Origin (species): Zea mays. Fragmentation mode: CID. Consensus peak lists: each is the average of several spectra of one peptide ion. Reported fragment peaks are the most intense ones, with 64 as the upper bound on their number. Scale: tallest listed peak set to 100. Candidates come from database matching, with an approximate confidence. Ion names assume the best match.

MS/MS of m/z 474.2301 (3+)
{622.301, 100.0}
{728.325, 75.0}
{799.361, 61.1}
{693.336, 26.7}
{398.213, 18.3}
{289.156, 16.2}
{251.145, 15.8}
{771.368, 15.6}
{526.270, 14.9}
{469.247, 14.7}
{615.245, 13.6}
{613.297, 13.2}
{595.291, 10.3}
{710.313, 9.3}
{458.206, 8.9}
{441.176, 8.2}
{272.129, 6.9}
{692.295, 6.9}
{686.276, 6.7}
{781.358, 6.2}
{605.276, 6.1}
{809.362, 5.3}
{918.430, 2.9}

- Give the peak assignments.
  251.15 b2+, 272.13 y2-NH3+, 289.16 y2+, 398.21 b3+, 458.21 y3-NH3+, 469.25 b4+, 526.27 b5+, 595.29 b6-H2O+, 605.28 y4-NH3+, 613.30 b6+, 622.30 y4+, 693.34 y5+, 710.31 b7-H2O+, 728.33 b7+, 771.37 a8+, 781.36 b8-H2O+, 799.36 b8+

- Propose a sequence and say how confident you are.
  LHFAGSDAFWNR
Confidence in the match: confident, 98%

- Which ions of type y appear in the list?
  y2, y4 and y5.